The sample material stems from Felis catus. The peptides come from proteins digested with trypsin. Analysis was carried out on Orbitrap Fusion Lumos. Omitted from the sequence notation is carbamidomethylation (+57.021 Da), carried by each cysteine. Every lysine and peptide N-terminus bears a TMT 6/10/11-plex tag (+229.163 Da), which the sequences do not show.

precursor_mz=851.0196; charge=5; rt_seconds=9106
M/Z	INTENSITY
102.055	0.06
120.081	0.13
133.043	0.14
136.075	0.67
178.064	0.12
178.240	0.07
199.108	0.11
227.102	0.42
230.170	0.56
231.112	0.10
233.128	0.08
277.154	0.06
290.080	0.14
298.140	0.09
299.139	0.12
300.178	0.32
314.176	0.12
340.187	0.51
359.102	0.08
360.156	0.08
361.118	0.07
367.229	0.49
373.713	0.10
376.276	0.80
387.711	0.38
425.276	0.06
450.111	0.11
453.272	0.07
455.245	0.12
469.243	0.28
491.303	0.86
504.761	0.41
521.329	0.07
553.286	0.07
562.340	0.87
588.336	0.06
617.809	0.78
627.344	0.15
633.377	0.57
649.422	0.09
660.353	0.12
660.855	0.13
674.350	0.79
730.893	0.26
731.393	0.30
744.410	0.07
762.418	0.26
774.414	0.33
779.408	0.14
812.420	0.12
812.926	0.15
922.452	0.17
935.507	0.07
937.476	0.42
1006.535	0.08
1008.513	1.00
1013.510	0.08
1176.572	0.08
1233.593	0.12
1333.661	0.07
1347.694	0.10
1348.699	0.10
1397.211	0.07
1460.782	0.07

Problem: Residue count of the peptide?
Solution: Length: 29 residues.

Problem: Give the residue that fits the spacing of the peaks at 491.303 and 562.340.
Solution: The match is alanine (A): gap 71.037, residue mass 71.037.

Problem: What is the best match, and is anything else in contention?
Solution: HPYFYAPELLYYAEEYKGVFTECCEAADK
Conf.: almost certain, 99%
Next best: n/a

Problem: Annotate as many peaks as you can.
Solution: imm(E) (102.06), imm(F) (120.08), imm(C(cam)) (133.04), imm(Y) (136.08), int. PE-CO (199.11), int. PE (227.10), whole tag (230.17), int. LY (277.15), int. EC (290.08), int. APE (298.14), b3++ (314.18), int. PEL (340.19), int. CEA (361.12), b1 (367.23), y1 (376.28), b4++ (387.71), int. ECC (450.11), int. PELL (453.27), b5++ (469.24), y2 (491.30), b6++ (504.76), int. YK (521.33), b7++ (553.29), y3 (562.34), b8++ (617.81), b3 (627.34), y4 (633.38), b9++ (674.35), b10++ (730.89), b10++ 13C (731.39), y5-H2O (744.41), y5 (762.42), b4 (774.41), int. EEYK (779.41), b11++ (812.42), b11++ 13C (812.93), y6 (922.45), b5 (937.48), b6 (1008.51), b9 (1347.69), b9 13C (1348.70), b10 (1460.78)

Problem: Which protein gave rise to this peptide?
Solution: Albumin (ALB, P49064), residues 170 to 198.

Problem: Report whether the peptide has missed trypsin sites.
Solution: The number of missed sites is 1: after K17.